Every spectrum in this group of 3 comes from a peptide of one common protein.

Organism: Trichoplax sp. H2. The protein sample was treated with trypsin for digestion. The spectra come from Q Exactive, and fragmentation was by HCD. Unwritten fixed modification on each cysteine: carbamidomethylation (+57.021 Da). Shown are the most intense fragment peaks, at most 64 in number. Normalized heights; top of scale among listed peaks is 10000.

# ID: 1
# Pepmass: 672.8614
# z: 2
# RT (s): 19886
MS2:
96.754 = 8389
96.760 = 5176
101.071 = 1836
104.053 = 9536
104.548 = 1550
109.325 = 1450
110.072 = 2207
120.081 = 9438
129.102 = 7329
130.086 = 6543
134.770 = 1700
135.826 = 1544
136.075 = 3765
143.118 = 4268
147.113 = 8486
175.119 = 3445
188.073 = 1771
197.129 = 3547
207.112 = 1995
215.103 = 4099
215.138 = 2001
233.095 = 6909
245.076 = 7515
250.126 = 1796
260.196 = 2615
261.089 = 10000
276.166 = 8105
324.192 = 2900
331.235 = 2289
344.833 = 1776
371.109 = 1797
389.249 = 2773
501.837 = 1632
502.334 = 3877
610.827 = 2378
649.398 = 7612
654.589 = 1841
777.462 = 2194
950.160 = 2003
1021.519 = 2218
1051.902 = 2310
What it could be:
* [-17.0265]-QIVDEQFLLTR [firm, 99%]
Marked peaks: 175.119 -> y1, 276.166 -> y2, 389.249 -> y3, 502.334 -> y4, 649.398 -> y5, 777.462 -> y6, 1021.519 -> y8, 324.192 -> b3, 207.112 -> b2-H2O, 197.129 -> a2, 101.071 -> Imm-Q, 120.081 -> Imm-F

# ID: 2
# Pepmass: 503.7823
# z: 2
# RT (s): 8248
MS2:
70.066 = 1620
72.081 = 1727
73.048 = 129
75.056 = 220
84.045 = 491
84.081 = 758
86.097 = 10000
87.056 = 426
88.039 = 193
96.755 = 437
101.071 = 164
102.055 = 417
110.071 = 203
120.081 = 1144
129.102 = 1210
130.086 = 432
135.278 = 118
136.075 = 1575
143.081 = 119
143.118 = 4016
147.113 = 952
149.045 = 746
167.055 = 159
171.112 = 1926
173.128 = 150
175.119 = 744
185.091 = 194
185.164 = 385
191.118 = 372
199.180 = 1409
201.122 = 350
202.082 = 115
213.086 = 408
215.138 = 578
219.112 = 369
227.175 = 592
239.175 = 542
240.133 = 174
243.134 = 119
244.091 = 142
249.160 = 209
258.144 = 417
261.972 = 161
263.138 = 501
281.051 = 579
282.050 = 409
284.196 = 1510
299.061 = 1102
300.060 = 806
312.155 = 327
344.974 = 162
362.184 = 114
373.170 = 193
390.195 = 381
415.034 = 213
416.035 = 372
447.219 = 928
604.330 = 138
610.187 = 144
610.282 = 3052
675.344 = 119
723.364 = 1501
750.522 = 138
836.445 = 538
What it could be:
* GILLYGNEK [firm, 99%]
Marked peaks: 147.113 -> y1, 390.195 -> y3, 447.219 -> y4, 610.282 -> y5, 723.364 -> y6, 362.184 -> y6(2+), 836.445 -> y7, 171.112 -> b2, 284.196 -> b3, 129.102 -> y1-H2O, 130.086 -> y1-NH3, 258.144 -> y2-H2O, 373.170 -> y3-NH3, 143.118 -> a2, 199.180 -> IL-CO internal, 227.175 -> IL internal, 244.091 -> NE internal, 84.045 -> Imm-E-H2O, 84.081 -> Imm-K-NH3, 86.097 -> Imm-L/I, 87.056 -> Imm-N, 102.055 -> Imm-E, 136.075 -> Imm-Y

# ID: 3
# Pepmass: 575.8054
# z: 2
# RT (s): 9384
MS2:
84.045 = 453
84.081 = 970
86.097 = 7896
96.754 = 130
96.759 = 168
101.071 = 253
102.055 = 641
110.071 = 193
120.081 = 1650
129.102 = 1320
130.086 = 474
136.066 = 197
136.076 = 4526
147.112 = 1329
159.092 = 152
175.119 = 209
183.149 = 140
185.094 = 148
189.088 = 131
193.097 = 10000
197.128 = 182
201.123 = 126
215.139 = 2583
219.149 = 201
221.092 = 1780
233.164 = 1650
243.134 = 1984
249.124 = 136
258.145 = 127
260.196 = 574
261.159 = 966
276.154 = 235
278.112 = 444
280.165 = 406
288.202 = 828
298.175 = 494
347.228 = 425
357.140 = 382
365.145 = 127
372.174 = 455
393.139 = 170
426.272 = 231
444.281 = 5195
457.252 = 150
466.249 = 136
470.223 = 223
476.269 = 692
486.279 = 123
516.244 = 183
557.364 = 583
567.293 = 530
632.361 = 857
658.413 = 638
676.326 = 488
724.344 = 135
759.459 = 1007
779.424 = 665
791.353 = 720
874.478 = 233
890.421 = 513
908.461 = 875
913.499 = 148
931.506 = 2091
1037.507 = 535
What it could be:
* IEEFGVTVEK [firm, 99%]
Marked peaks: 147.112 -> y1, 276.154 -> y2, 476.269 -> y4, 632.361 -> y6, 779.424 -> y7, 908.461 -> y8, 1037.507 -> y9, 243.134 -> b2, 372.174 -> b3, 129.102 -> y1-H2O, 130.086 -> y1-NH3, 258.145 -> y2-H2O, 215.139 -> a2, 567.293 -> prec-NH3(2+), 84.045 -> Imm-E-H2O, 84.081 -> Imm-K-NH3, 86.097 -> Imm-L/I, 102.055 -> Imm-E, 120.081 -> Imm-F
Likely co-fragmented peptide: GYGDTTIPSLK/2 at m/z 576.30, with 221.092 -> b2, 260.196 -> y2, 278.112 -> b3, 347.228 -> y3, 393.139 -> b4, 444.281 -> y4, 557.364 -> y5, 658.413 -> y6, 759.459 -> y7, 874.478 -> y8, 931.506 -> y9

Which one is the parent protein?
Very long-chain specific acyl-CoA dehydrogenase, mitochondrial (TRIADDRAFT_20833, B3RN56, Trichoplax adhaerens).

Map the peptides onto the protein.
GILLYGNEK (167-175), IEEFGVTVEK (519-528), QIVDEQFLLTR (536-546).

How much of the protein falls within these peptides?
30 of 633 residues (5%).